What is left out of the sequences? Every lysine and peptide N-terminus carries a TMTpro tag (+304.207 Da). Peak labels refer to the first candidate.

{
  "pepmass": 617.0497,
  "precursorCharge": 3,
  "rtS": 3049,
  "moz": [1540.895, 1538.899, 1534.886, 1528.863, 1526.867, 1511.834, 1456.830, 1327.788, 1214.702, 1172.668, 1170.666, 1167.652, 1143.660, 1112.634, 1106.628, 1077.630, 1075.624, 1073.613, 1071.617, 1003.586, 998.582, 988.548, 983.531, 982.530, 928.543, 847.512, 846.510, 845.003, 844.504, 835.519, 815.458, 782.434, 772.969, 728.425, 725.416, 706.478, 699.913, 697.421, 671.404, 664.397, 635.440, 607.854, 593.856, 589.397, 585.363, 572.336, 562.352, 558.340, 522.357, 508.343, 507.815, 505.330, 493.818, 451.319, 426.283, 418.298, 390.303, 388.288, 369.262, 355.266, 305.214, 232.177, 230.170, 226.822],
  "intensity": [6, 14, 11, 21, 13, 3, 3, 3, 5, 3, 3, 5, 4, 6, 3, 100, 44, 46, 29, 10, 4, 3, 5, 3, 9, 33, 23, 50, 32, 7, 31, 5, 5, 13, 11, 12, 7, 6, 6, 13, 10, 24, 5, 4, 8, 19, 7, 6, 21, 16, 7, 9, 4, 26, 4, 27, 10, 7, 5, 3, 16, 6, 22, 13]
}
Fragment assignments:
ion	m/z
tag ion	305.214
b1++	369.262
b2++	426.283
y1	451.319
y2-NH3	505.330
b3++	507.815
y2	522.357
b4++	572.336
b5++	607.854
y3	635.440
b6++	664.397
b7++	699.913
y4	706.478
y5	835.519
y6	998.582
y7	1112.634
b4	1143.660
b5	1214.702
b6	1327.788
Interpretation: KNYEAIAK (confident, 99%)
Theoretical neutral mass: 1848.1291 Da
Share of listed intensity explained: 23%
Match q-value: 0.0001
Source protein: RNA polymerase sigma-54 factor (rpoN, Q6MPK9)
Protein's organism: Bdellovibrio bacteriovorus
Precursor neutral mass: 1848.127 Da
Order not fixed by the main ion series: none

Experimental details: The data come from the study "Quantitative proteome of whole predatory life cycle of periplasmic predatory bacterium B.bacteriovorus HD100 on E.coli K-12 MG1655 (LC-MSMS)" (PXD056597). The sample analysed here came from Bdellovibrio bacteriovorus HD100. Experimental condition: strain: HD100 and K-12 MG1655; material: cell pellet; genotype: wild type; medium: Ca/HEPES buffer. Peptides were produced with trypsin as the protease. Run on Orbitrap Fusion Lumos.